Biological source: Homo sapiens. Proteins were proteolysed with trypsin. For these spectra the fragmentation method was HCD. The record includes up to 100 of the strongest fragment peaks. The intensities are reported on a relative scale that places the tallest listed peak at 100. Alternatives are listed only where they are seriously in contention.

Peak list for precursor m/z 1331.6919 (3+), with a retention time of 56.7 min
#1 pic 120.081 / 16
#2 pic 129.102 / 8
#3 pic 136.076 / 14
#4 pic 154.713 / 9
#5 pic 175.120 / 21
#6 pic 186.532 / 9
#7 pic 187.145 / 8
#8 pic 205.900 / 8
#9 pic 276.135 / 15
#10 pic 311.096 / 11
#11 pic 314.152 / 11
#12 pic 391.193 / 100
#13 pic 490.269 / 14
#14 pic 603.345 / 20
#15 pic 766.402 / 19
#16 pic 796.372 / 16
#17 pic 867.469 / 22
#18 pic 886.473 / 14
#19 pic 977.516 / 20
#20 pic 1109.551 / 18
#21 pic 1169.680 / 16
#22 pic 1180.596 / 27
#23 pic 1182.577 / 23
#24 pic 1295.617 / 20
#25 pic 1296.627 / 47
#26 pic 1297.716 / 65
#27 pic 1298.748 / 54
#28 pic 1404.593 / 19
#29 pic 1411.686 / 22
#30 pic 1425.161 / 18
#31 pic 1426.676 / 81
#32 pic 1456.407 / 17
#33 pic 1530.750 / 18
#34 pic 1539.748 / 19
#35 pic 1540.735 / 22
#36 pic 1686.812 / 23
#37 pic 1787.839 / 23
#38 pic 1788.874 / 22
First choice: MTVVGRLEGLIQPDDLINQLTFIMDANQTYLVSER
Posterior probability: 90%
Could also be: nothing close
Chemical formula: C175H286N46O56S2
Monoisotopic mass: 3992.0387 Da
Precursor error: +3.8 ppm
Intensity explained: 62%
Bonds covered: 16 of 34
From protein: FAS-associated factor 2 (FAF2, Q96CS3)
Protein's organism: Homo sapiens
Stretches of unproven order: M1-E8, G9-I11, P13-L20, N27-Q28, S33-E34
Assigned peaks: 175.120: y1, 391.193: y3, 490.269: y4, 603.345: y5, 766.402: y6, 867.469: y7, 1109.551: y9, 1180.596: y10, 1295.617: y11, 1426.676: y12, 1539.748: y13, 1686.812: y14, 1787.839: y15, 886.473: b8, 1169.680: b11, 1297.716: b12, 977.516: y8-H2O, 314.152: b3-H2O, 120.081: imm. F, 136.076: imm. Y